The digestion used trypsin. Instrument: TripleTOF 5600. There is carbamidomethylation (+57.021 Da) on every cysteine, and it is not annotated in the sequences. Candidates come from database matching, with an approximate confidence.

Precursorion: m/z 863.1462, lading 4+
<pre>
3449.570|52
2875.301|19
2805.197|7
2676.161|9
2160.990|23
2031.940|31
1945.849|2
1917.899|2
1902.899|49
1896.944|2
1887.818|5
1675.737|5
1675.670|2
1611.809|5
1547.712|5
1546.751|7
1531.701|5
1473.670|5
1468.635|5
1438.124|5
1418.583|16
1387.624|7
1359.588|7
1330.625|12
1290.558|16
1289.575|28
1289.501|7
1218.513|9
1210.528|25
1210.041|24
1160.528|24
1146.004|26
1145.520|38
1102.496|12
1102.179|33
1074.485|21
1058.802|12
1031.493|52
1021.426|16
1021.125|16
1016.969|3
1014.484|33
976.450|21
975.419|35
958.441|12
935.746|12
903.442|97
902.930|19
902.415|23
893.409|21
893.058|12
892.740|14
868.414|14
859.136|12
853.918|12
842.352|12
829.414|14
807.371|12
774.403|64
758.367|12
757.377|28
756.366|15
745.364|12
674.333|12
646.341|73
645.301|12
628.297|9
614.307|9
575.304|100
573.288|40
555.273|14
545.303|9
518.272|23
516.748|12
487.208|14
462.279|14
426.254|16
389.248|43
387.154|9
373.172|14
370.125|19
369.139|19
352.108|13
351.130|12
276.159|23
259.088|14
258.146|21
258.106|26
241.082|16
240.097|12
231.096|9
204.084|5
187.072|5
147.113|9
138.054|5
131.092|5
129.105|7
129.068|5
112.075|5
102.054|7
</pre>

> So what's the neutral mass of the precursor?
Using (m/z − 1.00728) × 4, the mass is 3448.556 Da.

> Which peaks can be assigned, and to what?
147.113	y(1)
276.159	y(2)
518.272	y(4)
575.304	y(5)
646.341	y(6)
774.403	y(7)
903.442	y(8)
1031.493	y(9)
1160.528	y(10)
258.146	b(2)
373.172	b(3)
573.288	b(5)
674.333	b(6)
745.364	b(7)
975.419	b(9)
1074.485	b(10)
1289.575	b(13)
645.301	b(13)++
1546.751	b(15)
1675.737	b(16)
902.415	b(17)++
1902.899	b(18)
2031.940	b(19)
2160.990	b(20)
1145.520	b(21)++
1210.041	b(22)++
2676.161	b(24)
892.740	b(24)+++
2875.301	b(26)
1438.124	b(26)++
1021.125	b(28)+++
1058.802	b(29)+++
757.377	y(7)-NH3
1014.484	y(9)-NH3
555.273	b(5)-H2O
893.409	b(17)-H2O++
3449.570	parent
187.072	int. AD
369.139	int. EEQ-H2O
387.154	int. EEQ
102.054	E immonium

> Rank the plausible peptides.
{"KEDTVTADDVSGAKEEQVEEEEQEQAGEIEK": "99%"}

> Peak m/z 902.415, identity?
m/z 902.415 represents b(17)++, namely the first 17 residues (KEDTVTADDVSGAKEEQ), charge 2+.